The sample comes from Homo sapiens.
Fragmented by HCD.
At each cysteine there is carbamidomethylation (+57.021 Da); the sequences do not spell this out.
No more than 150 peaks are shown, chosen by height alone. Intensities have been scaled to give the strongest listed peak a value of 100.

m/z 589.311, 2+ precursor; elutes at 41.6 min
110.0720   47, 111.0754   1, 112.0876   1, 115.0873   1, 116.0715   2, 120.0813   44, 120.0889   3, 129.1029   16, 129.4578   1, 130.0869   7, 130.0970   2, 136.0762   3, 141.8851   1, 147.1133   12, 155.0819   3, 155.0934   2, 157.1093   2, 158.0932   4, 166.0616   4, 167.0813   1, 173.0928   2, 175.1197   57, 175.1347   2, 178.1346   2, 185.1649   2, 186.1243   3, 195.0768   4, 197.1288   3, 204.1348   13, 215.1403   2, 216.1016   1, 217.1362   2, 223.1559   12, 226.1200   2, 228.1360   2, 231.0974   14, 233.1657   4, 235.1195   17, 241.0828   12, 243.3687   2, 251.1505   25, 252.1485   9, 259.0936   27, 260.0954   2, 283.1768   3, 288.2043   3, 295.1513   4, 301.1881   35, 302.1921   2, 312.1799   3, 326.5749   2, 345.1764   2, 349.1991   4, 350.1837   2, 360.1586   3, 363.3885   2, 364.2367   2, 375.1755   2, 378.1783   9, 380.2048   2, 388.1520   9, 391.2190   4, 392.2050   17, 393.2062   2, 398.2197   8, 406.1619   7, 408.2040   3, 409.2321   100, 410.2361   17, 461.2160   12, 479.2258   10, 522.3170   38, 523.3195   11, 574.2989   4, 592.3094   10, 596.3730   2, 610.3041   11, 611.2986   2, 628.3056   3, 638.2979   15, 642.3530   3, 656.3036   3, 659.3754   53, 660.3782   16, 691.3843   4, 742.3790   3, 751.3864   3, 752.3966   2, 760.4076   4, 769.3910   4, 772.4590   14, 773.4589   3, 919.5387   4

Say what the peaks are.
175.1197 y1
312.1799 y2
409.2321 y3
522.3170 y4
659.3754 y5
772.4590 y6
259.0936 b2
406.1619 b3
656.3036 b5
769.3910 b6
157.1093 y1-18
158.0932 y1-17
295.1513 y2-17
391.2190 y3-18
392.2050 y3-17
642.3530 y5-17
241.0828 b2-18
388.1520 b3-18
638.2979 b5-18
751.3864 b6-18
231.0974 a2
223.1559 int. LH-28
235.1195 int. PH
251.1505 int. LH
364.2367 int. LHL
398.2197 int. FLH
110.0720 imm H
112.0876 imm R-17
120.0813 imm F
111.0754 imm H isotope
260.0954 b2 isotope
393.2062 y3-17 isotope
410.2361 y3 isotope
523.3195 y4 isotope
660.3782 y5 isotope
752.3966 b6-18 isotope
773.4589 y6 isotope

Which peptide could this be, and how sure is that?
EEFLHLPHR
Probability: 99%
Other contenders: none